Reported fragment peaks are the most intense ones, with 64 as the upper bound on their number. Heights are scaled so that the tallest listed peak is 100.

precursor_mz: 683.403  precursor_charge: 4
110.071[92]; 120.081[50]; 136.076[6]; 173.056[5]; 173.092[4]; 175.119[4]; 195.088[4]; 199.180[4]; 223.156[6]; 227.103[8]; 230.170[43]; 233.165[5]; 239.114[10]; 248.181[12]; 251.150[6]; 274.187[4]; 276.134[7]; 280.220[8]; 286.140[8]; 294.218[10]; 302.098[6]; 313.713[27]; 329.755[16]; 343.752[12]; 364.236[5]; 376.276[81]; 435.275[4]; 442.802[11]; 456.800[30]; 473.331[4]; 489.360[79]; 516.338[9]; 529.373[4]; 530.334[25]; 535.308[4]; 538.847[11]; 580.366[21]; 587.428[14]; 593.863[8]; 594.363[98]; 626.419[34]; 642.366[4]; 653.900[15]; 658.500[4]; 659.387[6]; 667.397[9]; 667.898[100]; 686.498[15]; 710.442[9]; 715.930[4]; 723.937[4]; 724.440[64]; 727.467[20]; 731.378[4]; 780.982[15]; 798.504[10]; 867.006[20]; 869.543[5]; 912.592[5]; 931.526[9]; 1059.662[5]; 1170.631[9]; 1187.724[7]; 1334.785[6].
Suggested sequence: (+229.16)-K(+229.16)VPEFQFLIGDEAATHLK(+229.16)
Conf.: 99%
Molecular formula: C119[13C]12H207N26[15N]3O33; Explained intensity: 85%; Backbone bonds with an ion: 15 of 17; Protein: Mannose-6-phosphate isomerase (MPI, P34949); Taxon: Homo sapiens; Measured neutral mass: 2729.583 Da; Order not shown by the fragments: P3-E4, G10-D11
Labelled peaks: 376.276 (y1), 489.360 (y2), 626.419 (y3), 313.713 (y3++), 727.467 (y4), 364.236 (y4++), 798.504 (y5), 869.543 (y6), 435.275 (y6++), 1170.631 (y9), 642.366 (y10++), 587.428 (b1), 294.218 (b1++), 686.498 (b2), 343.752 (b2++), 912.592 (b4), 456.800 (b4++), 1059.662 (b5), 530.334 (b5++), 1187.724 (b6), 594.363 (b6++), 1334.785 (b7), 667.898 (b7++), 724.440 (b8++), 780.982 (b9++), 867.006 (b11++), 931.526 (b12++), 710.442 (y4-NH3), 659.387 (b7-NH3++), 715.930 (b8-NH3++), 658.500 (a2), 173.056 (int GD), 173.092 (int AT), 223.156 (int HL-CO), 227.103 (int PE), 239.114 (int TH), 251.150 (int HL), 276.134 (int FQ), 286.140 (int IGD), 302.098 (int GDE), 110.071 (immonium H), 120.081 (immonium F), 230.170 (intact tag)

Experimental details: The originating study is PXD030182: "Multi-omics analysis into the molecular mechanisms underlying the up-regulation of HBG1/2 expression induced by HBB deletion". The biological material was derived from Homo sapiens. Sample conditions: strain: HUDEP2; material: cells; mixed conditions: wild type and HBB knockout. The protein sample was treated with trypsin for digestion. The peptide ions were fragmented by HCD; the mass spectrometer was LTQ Orbitrap.